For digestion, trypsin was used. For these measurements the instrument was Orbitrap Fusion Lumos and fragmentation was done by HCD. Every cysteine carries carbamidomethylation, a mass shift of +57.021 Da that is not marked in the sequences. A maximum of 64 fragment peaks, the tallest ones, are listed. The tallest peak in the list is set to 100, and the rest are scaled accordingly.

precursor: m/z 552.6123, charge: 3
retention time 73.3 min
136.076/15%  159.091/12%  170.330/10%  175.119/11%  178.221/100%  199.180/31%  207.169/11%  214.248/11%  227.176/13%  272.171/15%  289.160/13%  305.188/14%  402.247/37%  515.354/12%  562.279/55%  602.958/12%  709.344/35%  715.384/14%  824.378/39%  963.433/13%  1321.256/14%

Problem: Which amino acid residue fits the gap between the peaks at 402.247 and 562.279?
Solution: The gap comes to 160.032. The residue that fits is cysteine (C) with carbamidomethylation, residue mass 160.031.

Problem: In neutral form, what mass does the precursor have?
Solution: It comes to 1654.815 Da, via (m/z − 1.00728) × 3.

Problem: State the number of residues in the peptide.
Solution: Number of residues: 12.

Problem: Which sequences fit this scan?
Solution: LLK[GG]DFTDFCINR (near certain, 99%)

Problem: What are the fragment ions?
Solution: 562.279 y4, 824.378 y6, 402.247 y3, 709.344 y5, 199.180 a2, 227.176 b2, 289.160 y2, 175.119 y1

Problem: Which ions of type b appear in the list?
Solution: b2.

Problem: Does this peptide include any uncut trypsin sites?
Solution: No site was missed.